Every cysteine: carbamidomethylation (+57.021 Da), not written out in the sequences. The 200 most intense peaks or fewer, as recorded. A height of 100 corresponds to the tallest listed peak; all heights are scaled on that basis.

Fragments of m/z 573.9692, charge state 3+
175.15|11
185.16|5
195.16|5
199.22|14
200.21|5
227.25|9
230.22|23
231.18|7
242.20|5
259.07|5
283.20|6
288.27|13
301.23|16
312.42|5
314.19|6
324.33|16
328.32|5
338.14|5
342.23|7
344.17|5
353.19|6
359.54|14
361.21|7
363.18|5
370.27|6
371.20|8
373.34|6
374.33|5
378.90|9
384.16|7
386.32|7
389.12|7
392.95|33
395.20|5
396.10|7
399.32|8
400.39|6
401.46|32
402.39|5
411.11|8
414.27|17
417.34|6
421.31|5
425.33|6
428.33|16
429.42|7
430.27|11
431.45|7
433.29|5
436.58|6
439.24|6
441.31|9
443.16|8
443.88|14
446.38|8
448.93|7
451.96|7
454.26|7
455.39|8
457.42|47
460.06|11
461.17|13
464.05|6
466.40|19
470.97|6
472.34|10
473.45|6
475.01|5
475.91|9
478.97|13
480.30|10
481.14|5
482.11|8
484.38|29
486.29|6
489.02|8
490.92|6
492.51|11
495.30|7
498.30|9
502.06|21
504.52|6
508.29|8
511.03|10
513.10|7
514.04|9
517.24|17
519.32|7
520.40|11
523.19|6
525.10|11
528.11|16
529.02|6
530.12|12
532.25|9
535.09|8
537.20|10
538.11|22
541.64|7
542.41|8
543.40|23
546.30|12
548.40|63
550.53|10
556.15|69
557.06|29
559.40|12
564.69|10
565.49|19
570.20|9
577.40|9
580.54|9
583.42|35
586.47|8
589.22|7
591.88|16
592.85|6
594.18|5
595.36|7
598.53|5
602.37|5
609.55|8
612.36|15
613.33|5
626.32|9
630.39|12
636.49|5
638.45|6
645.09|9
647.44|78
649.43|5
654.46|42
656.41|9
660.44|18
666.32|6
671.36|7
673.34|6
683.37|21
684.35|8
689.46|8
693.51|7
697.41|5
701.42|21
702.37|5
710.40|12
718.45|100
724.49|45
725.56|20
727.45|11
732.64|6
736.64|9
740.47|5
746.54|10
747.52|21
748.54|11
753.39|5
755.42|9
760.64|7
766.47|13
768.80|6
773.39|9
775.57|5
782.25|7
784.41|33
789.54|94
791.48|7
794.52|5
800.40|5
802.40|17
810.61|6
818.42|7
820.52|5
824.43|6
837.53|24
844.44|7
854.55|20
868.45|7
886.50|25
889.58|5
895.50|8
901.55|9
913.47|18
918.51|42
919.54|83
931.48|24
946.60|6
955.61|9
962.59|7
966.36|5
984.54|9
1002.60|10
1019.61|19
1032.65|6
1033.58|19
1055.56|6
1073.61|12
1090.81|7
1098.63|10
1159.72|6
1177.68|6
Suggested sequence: TQAIESATEAAVM[Oxidation]ILR
Confidence in the match: 0.50
Next best: TQAIESATEAAVM[Oxidation]LLR (confidence 0.50)
Peak annotations for the leading candidate:
| m/z | ion |
|---|---|
| 718.45 | y6 |
| 789.54 | y7 |
| 647.44 | y5 |
| 548.40 | y4 |
| 457.42 | b9-H2O++ |
| 918.51 | y8 |
| 392.95 | b8-H2O++ |
| 784.41 | b8-H2O |
| 401.46 | y3 |
| 931.48 | b9 |
| 230.22 | b2 |
| 543.40 | b5 |
| 683.37 | b7-H2O |
| 1019.61 | y9 |
| 466.40 | b9++ |
| 660.44 | b13++ |
| 913.47 | b9-H2O |
| 802.40 | b8 |
| 414.27 | b4 |
| 301.23 | b3 |
| 612.36 | b6-H2O |
| 288.27 | y2 |
| 710.40 | y13++ |
| 630.39 | b6 |
| 1073.61 | b11 |
| 175.15 | y1 |
| 460.06 | y8++ |
| 1002.60 | b10 or y9-NH3 |
| 984.54 | b10-H2O |
| 283.20 | b3-H2O |
| 1177.68 | y11 |
| 402.39 | y3 isotope |

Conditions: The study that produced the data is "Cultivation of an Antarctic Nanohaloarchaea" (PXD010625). The study cultivates the Antarctic nanohaloarchaeon Candidatus Nanohaloarchaeum antarcticus and shows it depends on the haloarchaeal host Halorubrum lacusprofundi. Proteomics of an enrichment co-culture rich in the nanohaloarchaeon assessed its metabolic pathways and the very large SPEARE protein. Protein from one culture was separated by gel electrophoresis into molecular-weight slices, and each slice was analysed. Conditions of this sample: run type: fraction series; organism: Candidatus Nanohaloarchaeum antarcticus with Halorubrum lacusprofundi (enrichment co-culture); material: cells (whole cell protein extract); extract: SDS-PAGE gel slice, in-gel trypsin digest; fraction: gel slice 95-175 kDa. The protease used was trypsin. Acquisition instrument: Orbitrap Fusion Lumos. The fragment scans are low resolution (about ±0.5 m/z).